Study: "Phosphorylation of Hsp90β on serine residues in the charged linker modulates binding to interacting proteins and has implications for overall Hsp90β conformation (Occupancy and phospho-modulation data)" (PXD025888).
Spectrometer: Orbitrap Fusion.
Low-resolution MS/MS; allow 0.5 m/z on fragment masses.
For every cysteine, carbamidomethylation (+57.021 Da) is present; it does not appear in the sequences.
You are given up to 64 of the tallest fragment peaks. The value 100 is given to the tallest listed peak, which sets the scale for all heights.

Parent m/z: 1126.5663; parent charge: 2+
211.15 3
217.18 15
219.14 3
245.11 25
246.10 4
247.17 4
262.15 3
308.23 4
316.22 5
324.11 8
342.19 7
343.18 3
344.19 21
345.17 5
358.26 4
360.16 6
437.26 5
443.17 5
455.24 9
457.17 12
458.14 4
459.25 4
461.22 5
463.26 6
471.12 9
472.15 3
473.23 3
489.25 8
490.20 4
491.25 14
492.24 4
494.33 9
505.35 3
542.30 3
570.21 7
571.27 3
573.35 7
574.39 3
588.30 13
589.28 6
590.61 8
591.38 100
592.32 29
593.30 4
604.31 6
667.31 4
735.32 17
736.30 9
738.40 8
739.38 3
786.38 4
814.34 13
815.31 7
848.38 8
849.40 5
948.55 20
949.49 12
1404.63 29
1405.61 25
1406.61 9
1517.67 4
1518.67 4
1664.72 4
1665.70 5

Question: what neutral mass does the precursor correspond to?
The calculation (m/z − 1.00728) × 2 returns 2251.118 Da.

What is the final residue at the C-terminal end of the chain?
K, that is, lysine.

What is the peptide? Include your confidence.
EDPFVFIPEDDPLFPPIEK[+8.0142] [0.99]

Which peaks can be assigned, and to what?
| m/z | ion |
|---|---|
| 217.18 | a2 |
| 245.11 | b2 |
| 324.11 | b3-18 |
| 342.19 | b3 |
| 461.22 | a4 |
| 471.12 | b4-18 |
| 489.25 | b4 |
| 494.33 | y4 |
| 570.21 | b5-18 |
| 573.35 | y5-18 |
| 588.30 | b5 |
| 589.28 | b5 iso1 |
| 591.38 | y5 |
| 592.32 | y5 iso1 |
| 735.32 | b6 |
| 736.30 | b6 iso1 |
| 738.40 | y6 |
| 739.38 | y6 iso1 |
| 848.38 | b7 |
| 849.40 | b7 iso1 |
| 948.55 | y8 |
| 949.49 | y8 iso1 |
| 1404.63 | y12 |
| 1405.61 | y12 iso1 |
| 1517.67 | y13 |
| 1518.67 | y13 iso1 |

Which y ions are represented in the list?
y4, y5, y6, y8, y12 and y13.

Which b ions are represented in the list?
b2, b3, b4, b5, b6 and b7.